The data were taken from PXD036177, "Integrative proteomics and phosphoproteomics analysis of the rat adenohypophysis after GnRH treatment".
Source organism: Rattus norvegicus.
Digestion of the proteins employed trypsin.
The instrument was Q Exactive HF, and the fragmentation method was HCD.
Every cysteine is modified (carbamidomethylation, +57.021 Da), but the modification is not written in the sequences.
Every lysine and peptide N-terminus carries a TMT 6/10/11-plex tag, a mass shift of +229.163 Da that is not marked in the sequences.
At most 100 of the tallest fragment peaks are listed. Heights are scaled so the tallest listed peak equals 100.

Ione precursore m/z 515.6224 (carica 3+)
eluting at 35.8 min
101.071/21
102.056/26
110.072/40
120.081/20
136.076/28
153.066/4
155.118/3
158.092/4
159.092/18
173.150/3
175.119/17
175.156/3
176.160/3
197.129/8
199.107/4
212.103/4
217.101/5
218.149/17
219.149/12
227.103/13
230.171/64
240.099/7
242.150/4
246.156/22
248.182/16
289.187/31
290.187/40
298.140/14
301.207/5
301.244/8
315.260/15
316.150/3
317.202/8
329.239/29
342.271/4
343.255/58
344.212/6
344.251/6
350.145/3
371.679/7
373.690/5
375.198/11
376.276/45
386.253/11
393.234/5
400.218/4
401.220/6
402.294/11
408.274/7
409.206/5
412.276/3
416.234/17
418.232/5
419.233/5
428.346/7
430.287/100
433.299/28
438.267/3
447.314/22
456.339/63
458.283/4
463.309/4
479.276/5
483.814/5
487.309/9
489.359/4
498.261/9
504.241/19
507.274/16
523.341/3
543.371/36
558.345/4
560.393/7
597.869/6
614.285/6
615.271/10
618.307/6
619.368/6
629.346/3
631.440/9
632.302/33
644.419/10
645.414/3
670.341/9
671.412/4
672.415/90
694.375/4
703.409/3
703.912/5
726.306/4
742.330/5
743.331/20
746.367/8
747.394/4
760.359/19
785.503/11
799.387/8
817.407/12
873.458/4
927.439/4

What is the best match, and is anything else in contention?
1. SLLEIQQEEAR, probability 0.99

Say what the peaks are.
175.119 y1+ +R | 246.156 y2+ +A | 375.198 y3+ +E | 504.241 y4+ +E | 632.302 y5+ +Q | 760.359 y6+ +Q | 317.202 b1+ +S | 430.287 b2+ +L | 543.371 b3+ +L | 672.415 b4+ +E | 785.503 b5+ +I | 158.092 y1-NH3+ | 614.285 y5-H2O+ | 615.271 y5-NH3+ | 743.331 y6-NH3+ | 371.679 y6-H2O++ | 412.276 b2-H2O+ | 402.294 a2+ | 644.419 a4+ | 101.071 imm(Q) | 102.056 imm(E) | 230.171 intact tag

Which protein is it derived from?
GRB10 interacting GYF protein 2 (Gigyf2, A0A096MKC0), residues 1003 to 1013 (not unique: other genes encoding it, 1).